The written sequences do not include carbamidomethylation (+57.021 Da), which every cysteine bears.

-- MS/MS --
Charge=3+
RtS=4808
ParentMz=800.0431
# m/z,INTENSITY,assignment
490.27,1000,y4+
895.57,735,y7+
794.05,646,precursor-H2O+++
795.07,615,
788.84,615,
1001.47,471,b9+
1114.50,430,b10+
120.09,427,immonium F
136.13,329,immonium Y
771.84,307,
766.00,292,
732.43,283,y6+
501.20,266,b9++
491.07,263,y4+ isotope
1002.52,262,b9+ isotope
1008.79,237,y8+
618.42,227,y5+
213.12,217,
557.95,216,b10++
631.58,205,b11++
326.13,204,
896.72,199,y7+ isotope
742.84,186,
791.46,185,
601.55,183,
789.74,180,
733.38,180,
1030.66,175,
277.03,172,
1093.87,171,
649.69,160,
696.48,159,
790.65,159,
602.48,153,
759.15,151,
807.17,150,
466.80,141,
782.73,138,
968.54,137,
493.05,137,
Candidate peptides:
  AMREDDAPDLFEIYNQPAFR (confidence 90%)
Chemical formula: C106H156N28O34S
Calculated monoisotopic mass: 2397.1059 Da
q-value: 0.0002
Observed mass: 2397.107 Da
Residues whose order the peaks leave open: A1-D9, P17-R20

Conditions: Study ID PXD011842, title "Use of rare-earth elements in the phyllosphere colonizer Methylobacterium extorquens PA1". Derived from Methylorubrum extorquens PA1. Recorded for this sample: strain: PA1; material: bacterial cells; setting: in planta (Arabidopsis thaliana phyllosphere). Proteins were cut into peptides with trypsin. The fragmentation method was HCD, and the measurements were made on Orbitrap Fusion. Low-resolution MS/MS; allow 0.5 m/z on fragment masses.